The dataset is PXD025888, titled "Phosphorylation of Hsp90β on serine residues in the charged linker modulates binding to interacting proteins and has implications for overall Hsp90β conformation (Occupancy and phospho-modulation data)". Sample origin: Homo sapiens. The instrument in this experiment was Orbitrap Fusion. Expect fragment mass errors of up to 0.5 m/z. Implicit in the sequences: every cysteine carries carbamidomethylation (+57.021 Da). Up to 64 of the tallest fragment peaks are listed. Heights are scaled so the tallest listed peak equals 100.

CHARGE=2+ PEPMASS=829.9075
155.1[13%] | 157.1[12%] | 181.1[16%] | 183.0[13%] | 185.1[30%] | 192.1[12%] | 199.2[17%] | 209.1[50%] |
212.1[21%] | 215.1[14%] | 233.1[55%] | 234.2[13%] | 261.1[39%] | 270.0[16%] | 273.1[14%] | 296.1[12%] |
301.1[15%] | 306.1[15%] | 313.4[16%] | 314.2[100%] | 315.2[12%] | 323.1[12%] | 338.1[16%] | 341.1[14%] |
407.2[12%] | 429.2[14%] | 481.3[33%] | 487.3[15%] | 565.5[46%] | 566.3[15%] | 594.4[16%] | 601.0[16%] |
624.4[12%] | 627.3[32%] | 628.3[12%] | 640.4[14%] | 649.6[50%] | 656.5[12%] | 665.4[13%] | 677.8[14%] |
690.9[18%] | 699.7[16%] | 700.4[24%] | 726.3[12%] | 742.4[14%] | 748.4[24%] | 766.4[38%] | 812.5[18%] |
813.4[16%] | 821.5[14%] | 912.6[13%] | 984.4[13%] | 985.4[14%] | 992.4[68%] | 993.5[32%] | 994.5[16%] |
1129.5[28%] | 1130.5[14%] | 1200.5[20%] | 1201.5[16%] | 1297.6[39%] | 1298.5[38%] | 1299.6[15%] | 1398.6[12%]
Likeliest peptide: FITPAHYSDVVDER(+10.01) (confidence 0.99)
PTMs: a heavy SILAC label on R14 | Molecular formula: C68[13C]6H109N15[15N]4O24 | Protein's organism: Homo sapiens | Observed mass: 1657.800 Da | Order not shown by the fragments: F1-I2, Y7-S8
What each peak is: 314.2 y2; 992.4 y8; 233.1 a2; 649.6 y11^2+; 565.5 y9^2+; 261.1 b2; 1297.6 y11; 1298.5 y11 iso1; 627.3 y5; 993.5 y8 iso1; 185.1 y1; 1129.5 y9; 1200.5 y10; 699.7 y12^2+; 1201.5 y10 iso1; 601.0 y10^2+; 742.4 y6; 1130.5 y9 iso1; 429.2 y3; 628.3 y5 iso1; 1398.6 y12